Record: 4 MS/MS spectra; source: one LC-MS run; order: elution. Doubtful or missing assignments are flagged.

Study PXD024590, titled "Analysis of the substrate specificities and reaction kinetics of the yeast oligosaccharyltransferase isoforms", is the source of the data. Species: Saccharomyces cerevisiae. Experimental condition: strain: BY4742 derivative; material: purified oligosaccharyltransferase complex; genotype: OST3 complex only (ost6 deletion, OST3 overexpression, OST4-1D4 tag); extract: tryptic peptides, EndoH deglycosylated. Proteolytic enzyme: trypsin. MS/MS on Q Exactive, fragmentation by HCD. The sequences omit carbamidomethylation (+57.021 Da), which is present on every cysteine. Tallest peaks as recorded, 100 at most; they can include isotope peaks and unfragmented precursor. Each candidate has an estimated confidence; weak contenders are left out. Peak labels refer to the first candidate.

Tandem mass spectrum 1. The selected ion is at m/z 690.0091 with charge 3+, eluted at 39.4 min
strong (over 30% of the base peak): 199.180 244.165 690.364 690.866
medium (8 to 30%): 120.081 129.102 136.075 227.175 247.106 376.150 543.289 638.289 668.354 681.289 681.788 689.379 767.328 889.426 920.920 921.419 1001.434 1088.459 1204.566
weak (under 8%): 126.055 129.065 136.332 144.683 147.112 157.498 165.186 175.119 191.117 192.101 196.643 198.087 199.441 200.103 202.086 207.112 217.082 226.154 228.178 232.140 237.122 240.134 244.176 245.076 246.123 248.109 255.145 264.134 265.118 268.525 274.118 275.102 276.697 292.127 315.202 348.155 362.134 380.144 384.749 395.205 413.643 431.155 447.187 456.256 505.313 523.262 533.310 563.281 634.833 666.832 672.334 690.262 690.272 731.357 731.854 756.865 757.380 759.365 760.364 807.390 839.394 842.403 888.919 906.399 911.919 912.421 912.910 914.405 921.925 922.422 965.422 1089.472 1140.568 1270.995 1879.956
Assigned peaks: {"136.075": "Imm-Y", "175.119": "y1", "199.180": "a2", "227.175": "b2", "228.178": "b2 isotope", "255.145": "y2-NH3", "362.134": "int. YTD-H2O", "380.144": "int. YTD", "456.256": "y4", "543.289": "y5", "634.833": "y12-CH4SO^2+", "666.832": "y12^2+", "672.334": "y6", "731.357": "y13^2+", "731.854": "y13^2+ isotope", "759.365": "y7", "760.364": "y7 isotope", "807.390": "y15-CH4SO^2+", "839.394": "y15^2+", "842.403": "y8-CH4SO", "888.919": "y16-CH4SO^2+", "889.426": "b16-H2O^2+", "906.399": "y8", "911.919": "y16-H2O^2+", "912.421": "y16-H2O^2+ isotope", "920.920": "y16^2+", "921.419": "y16^2+ isotope", "921.925": "y16^2+ 2nd isotope", "922.422": "y16^2+ 3rd isotope", "1140.568": "y11-CH4SO", "1204.566": "y11"}
Suggested sequence: LIYTDEKGQIM(ox)SESPSPR selected as M+1
Confidence: 99%
Alternative assignments: none close
Formula: C88H143N23O32S | Share of listed intensity explained: 32%

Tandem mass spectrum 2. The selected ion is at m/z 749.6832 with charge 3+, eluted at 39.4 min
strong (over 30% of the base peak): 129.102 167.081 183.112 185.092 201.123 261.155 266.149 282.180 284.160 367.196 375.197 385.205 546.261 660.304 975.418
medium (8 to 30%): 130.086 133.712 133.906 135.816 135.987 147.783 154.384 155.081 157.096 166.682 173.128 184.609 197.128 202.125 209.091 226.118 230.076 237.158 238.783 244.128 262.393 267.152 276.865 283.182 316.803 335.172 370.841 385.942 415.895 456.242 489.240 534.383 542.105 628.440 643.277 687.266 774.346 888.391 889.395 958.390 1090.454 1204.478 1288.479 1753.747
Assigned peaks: {"129.102": "y1-H2O", "130.086": "y1-NH3", "157.096": "int. PS-CO", "167.081": "int. PS-H2O", "173.128": "a2", "183.112": "b2-H2O", "185.092": "int. PS", "197.128": "int. VP", "201.123": "b2", "202.125": "b2 isotope", "230.076": "int. ND", "244.128": "y2-NH3", "261.155": "y2", "266.149": "int. SVP-H2O", "267.152": "int. SVP-H2O isotope", "282.180": "b3-H2O", "283.182": "b3-H2O isotope", "284.160": "int. SVP", "375.197": "y3", "385.205": "int. PSVT", "456.242": "int. PSVTA", "489.240": "y4", "546.261": "y5", "643.277": "y6-NH3", "660.304": "y6", "774.346": "y7", "888.391": "y8", "889.395": "y8 isotope", "958.390": "y9-NH3", "975.418": "y9", "1090.454": "y10"}
Suggested sequence: LSVPSVTAGNNNDSNNNGNNNK selected as M+3
Confidence: 98%
Alternative assignments: none close
Formula: C87H142N32O38 | Share of listed intensity explained: 71%

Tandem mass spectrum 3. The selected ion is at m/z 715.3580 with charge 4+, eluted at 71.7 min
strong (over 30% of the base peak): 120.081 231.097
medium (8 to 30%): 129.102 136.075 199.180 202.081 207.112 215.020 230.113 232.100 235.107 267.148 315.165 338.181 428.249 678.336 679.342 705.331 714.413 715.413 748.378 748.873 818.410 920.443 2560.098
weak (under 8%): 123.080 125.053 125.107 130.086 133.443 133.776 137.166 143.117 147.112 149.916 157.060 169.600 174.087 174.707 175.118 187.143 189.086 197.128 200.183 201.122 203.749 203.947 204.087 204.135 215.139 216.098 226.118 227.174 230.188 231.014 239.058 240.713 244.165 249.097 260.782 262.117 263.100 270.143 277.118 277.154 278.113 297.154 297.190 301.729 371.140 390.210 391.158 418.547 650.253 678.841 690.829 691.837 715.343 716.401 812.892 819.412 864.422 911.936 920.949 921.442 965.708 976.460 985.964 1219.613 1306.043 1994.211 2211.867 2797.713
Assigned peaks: {"120.081": "Imm-F", "129.102": "y1-H2O", "130.086": "y1-NH3", "147.112": "y1", "174.087": "a2", "202.081": "b2", "207.112": "y3^2+", "297.154": "b3-H2O", "315.165": "b3", "391.158": "int. NFE", "428.249": "b4", "748.378": "y12^2+", "748.873": "y12^2+ isotope", "812.892": "y13^2+", "911.936": "y15-NH3^2+", "920.443": "y15^2+", "920.949": "y15^2+ isotope", "976.460": "y16-NH3^2+"}
Suggested sequence: NSLLLSNFENTEIDEIRVNNEHEK selected as M+1
Confidence: 90%
Alternative assignments: none close
Formula: C121H193N35O45 | Share of listed intensity explained: 28%

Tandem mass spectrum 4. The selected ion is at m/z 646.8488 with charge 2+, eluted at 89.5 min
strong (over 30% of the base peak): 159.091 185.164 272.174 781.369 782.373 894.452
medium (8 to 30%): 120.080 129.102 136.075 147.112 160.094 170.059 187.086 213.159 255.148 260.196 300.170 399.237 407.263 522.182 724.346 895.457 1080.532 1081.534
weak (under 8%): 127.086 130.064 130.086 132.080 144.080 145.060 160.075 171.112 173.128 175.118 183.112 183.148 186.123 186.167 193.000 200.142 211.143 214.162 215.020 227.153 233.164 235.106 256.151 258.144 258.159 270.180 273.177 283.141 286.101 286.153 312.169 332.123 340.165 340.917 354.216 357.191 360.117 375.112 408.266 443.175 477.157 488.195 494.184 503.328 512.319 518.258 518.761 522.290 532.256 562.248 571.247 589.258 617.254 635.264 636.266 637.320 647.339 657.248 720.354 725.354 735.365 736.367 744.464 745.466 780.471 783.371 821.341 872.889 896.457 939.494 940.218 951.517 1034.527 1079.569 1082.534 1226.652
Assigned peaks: {"120.080": "Imm-F", "129.102": "y1-H2O", "130.086": "y1-NH3", "145.060": "int. GS", "147.112": "y1", "159.091": "Imm-W", "160.094": "Imm-W isotope", "171.112": "int. IG", "185.164": "a2", "186.167": "a2 isotope", "213.159": "b2", "214.162": "b2 isotope", "258.144": "int. IGS", "258.159": "int. VW-CO", "260.196": "y2", "272.174": "int. WI-CO", "273.177": "int. WI-CO isotope", "286.153": "int. VW", "300.170": "int. WI", "357.191": "int. WIG", "375.112": "int. GSS(fo)D", "399.237": "b3", "407.263": "y3", "408.266": "y3 isotope", "512.319": "b4", "522.290": "y4", "532.256": "y9-NH3^2+", "637.320": "y5", "724.346": "y6", "725.354": "y6 isotope", "781.369": "y7", "782.373": "y7 isotope", "783.371": "y7 2nd isotope", "894.452": "y8", "895.457": "y8 isotope", "896.457": "y8 2nd isotope", "1080.532": "y9", "1081.534": "y9 isotope", "1082.534": "y9 2nd isotope"}
Suggested sequence: LVWIGSS(fo)DFLK
Confidence: 80%
Alternative assignments: LVWIGS(fo)SDFLK 10%
Too few site-determining ions to place the modification firmly.